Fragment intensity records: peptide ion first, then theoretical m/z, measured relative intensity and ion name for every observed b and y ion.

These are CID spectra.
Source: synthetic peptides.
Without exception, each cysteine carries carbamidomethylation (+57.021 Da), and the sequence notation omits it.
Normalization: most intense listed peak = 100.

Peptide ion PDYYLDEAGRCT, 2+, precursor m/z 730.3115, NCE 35
808.325[100] y7;921.409[78] y8;493.219[57] y4;670.782[55] b11^2+;693.298[52] y6;
564.256[44] y5;767.325[38] b6;1084.473[35] y9;652.298[31] b5;376.150[30] b3;
1180.527[28] b10;624.272[25] y10^2+;1247.536[25] y10;539.214[24] b4;967.404[15] b8;
896.367[14] b7;436.197[8] y3;590.767[8] b10^2+;213.087[6] b2;280.096[6] y2;
1362.563[6] y11;1024.426[4] b9;681.785[2] y11^2+

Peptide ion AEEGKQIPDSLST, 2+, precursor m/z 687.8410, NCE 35
619.293[100] y6;756.389[92] b7;628.312[29] b12^2+;1168.584[14] b11;584.796[11] b11^2+;
587.801[7] y11^2+;528.254[6] b10^2+;643.305[5] b6;652.322[5] y12^2+;1055.500[5] b10;
732.377[4] y7;968.468[4] b9;515.246[3] b5;860.436[3] y8;1045.552[3] y10;
427.224[2] b8^2+;523.280[2] y10^2+;853.441[2] b8;1174.595[2] y11;207.098[1] y2;
484.738[1] b9^2+;522.241[1] y5

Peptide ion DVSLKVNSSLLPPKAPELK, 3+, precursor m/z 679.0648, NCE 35
879.530[100] y8;888.499[98] b17^2+;440.269[46] y8^2+;640.385[38] y12^2+;746.940[29] y14^2+;
782.477[28] y7;911.046[24] y17^2+;260.197[22] y2;1156.657[22] b11;1043.573[20] b10;
810.988[17] y15^2+;642.382[16] b6;945.041[14] b18^2+;867.530[11] y16^2+;930.489[10] b9;
557.329[9] y5;578.832[9] b11^2+;697.406[9] y13^2+;823.977[9] b16^2+;843.457[9] b8;
775.451[8] b15^2+;486.292[7] y4;596.869[7] y11^2+;756.425[7] b7;391.742[6] y7^2+;
496.811[6] y9^2+;627.359[6] b12^2+;739.932[6] b14^2+;992.614[6] y9;522.290[4] b10^2+;
543.314[4] b5;685.424[4] y6;215.103[3] b2;302.135[3] b3;422.232[3] b8^2+;
465.748[3] b9^2+;553.353[3] y10^2+;243.650[2] y4^2+;343.216[2] y6^2+;389.239[2] y3;
415.219[2] b4;960.580[2] y18^2+;279.168[1] y5^2+;1105.698[1] y10;1192.730[1] y11

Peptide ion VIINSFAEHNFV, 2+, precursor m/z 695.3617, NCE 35
636.822[100] b11^2+;563.288[25] b10^2+;589.285[22] y10^2+;1064.480[14] y9;1177.564[14] y10;
516.257[10] y4;674.387[10] b6;716.336[10] y6;645.299[9] y5;950.437[8] y8;
1125.569[7] b10;213.160[5] b2;863.405[5] y7;874.467[4] b8;326.244[3] b3;
440.287[3] b4;527.319[3] b5;745.424[3] b7;1011.526[3] b9;265.155[2] y2;
1272.637[2] b11

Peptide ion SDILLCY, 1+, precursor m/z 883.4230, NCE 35
702.349[100] b6;542.318[68] b5;429.234[22] b4;455.196[20] y3;342.112[11] y2;
316.150[9] b3;568.280[7] y4;681.364[5] y5

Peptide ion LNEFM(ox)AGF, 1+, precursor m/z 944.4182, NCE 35
722.318[100] b6;651.281[72] b5;779.339[70] b7;441.180[38] y4;588.249[37] y5;
717.291[18] y6;504.245[13] b4;357.177[5] b3;831.334[5] y7;294.145[1] y3

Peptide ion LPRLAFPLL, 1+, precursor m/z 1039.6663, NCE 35
926.582[100] y8;829.529[50] y7;908.572[32] b8;698.435[22] b6;551.366[8] b5;
489.307[7] y4;795.488[7] b7;367.245[6] b3;342.239[4] y3;480.329[4] b4

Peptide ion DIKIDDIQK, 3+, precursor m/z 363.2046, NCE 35
430.248[100] y7^2+;229.118[18] b2;357.213[16] b3;275.171[14] y2;388.255[9] y3;
503.282[9] y4;700.351[9] b6;293.166[7] b5^2+;350.679[7] b6^2+;470.297[6] b4;
486.790[6] y8^2+;147.113[5] y1;194.631[4] y3^2+;309.658[4] y5^2+;252.145[3] y4^2+;
471.251[3] b8^2+;585.324[3] b5;407.221[2] b7^2+;618.309[2] y5;731.393[1] y6

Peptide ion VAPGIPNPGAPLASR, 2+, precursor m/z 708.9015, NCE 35
623.849[100] y13^2+;979.532[40] y10;438.271[14] b5;768.436[3] y8;268.166[2] b3;
490.270[2] y10^2+;543.325[2] y5;874.478[2] b10;649.367[1] b7